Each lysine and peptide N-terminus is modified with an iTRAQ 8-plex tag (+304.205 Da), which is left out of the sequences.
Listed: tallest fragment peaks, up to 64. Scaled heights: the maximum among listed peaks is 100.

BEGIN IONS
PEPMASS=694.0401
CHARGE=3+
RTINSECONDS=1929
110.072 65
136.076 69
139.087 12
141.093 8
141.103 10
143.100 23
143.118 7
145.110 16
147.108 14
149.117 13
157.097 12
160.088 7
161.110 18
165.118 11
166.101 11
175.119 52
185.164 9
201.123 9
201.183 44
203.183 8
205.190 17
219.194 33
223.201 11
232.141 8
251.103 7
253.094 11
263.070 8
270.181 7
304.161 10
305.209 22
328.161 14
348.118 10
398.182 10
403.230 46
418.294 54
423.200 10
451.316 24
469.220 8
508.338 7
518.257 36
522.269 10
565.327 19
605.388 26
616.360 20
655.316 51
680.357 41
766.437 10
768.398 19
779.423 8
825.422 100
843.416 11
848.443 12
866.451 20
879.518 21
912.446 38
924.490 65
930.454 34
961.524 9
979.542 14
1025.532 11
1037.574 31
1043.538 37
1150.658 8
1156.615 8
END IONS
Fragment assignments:
* 175.12 = y1
* 304.16 = y2
* 403.23 = y3
* 518.26 = y4
* 655.32 = y5
* 328.16 = y5++
* 768.40 = y6
* 825.42 = y7
* 924.49 = y8
* 1037.57 = y9
* 1150.66 = y10
* 418.29 = b1
* 565.33 = b2
* 680.36 = b3
* 843.42 = b4
* 930.45 = b5
* 1043.54 = b6
* 1156.62 = b7
* 616.36 = b3-CH4SO
* 779.42 = b4-CH4SO
* 866.45 = b5-CH4SO
* 912.45 = b5-H2O
* 979.54 = b6-CH4SO
* 1025.53 = b6-H2O
* 157.10 = internal VG
* 201.12 = internal SL
* 251.10 = internal YS
* 253.09 = internal HD
* 263.07 = internal M[Oxidation]D
* 270.18 = internal LVG
* 423.20 = internal GIHD
* 110.07 = Imm-H
* 136.08 = Imm-Y
Putative IDs:
1. LM[Oxidation]DYSLLVGIHDVER - medium, 70%
2. IM[Oxidation]DYSLLVGIHDVER - very low, 30%

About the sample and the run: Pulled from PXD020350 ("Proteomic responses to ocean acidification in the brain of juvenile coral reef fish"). Taxon: Acanthochromis polyacanthus. Recorded for this sample: material: whole brain; time: juvenile, 5 weeks old; extract: protein, tryptic peptides, SCX fractionated; mixed channels: control and elevated CO2 (short-term, long-term, inter-generational) for sensitive and tolerant parental phenotypes. Protease used: trypsin. Recorded on Q Exactive HF.